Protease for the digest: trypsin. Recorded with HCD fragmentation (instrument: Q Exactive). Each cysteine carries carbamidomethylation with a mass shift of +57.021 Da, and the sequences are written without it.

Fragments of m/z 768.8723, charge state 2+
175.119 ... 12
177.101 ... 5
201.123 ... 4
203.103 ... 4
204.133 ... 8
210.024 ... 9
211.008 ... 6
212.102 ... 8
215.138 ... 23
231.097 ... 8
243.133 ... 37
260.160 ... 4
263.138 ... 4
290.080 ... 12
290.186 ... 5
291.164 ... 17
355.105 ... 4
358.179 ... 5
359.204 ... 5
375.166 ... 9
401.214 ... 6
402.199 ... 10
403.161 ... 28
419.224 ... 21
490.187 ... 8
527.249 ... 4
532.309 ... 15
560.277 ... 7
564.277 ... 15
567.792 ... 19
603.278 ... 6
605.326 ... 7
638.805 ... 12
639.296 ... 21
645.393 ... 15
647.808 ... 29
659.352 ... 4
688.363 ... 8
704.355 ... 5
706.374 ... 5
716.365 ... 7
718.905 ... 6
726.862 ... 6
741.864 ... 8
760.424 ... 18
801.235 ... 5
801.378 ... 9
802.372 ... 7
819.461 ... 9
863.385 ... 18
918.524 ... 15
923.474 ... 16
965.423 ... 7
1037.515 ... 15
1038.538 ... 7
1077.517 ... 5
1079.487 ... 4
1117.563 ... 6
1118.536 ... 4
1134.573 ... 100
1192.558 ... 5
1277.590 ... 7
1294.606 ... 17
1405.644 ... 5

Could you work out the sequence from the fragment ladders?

A precursor at m/z 768.8723 with charge 2+ means a neutral mass of 1535.730 Da.

With water plus a proton (19.018) as the starting point, the y ladder from the C-terminus reads:
y2 204.133: +185.115 = perhaps G + K (order unknown)
y3 291.164: +87.031 = S
y4 419.224: +128.060 = Q
y5 532.309: +113.085 = L/I
y6 645.393: +113.084 = L/I
y7 760.424: +115.031 = D
y8 923.474: +163.050 = Y
y9 1037.515: +114.041 = N
y10 1134.573: +97.058 = P
y11 1294.606: +160.033 = C(+57.02)
Last y -> MH+ (whole peptide): 242.13 = perhaps E + L/I, or K + N (order unknown)

b series read N-terminus first; origin at a proton (1.007):
b2 243.133: +242.126 = perhaps E + L/I, or K + N (order unknown)
b3 403.161: +160.028 = C(+57.02)

So far the sequence reads [242.126]CPNYDLLQS[185.115], with masses in place of the unread parts. Each L may be isoleucine.

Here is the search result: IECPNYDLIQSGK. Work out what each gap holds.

IE accounts for the 242.126 gap (calc. 242.127).
GK accounts for the 185.115 gap (calc. 185.116).
The peptide's calculated mass is 1535.729 Da.

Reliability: 99%
Annotated peaks:
204.133	y2
291.164	y3
419.224	y4
532.309	y5
645.393	y6
760.424	y7
923.474	y8
1037.515	y9
1134.573	y10
567.792	y10²⁺
1294.606	y11
647.808	y11²⁺
243.133	b2
403.161	b3
401.214	y4-H2O
402.199	y4-NH3
1117.563	y10-NH3
1277.590	y11-NH3
638.805	y11-H2O²⁺
639.296	y11-NH3²⁺
1405.644	y12-H2O
215.138	a2
375.166	a3
212.102	internal PN
290.080	internal EC
603.278	internal PNYDL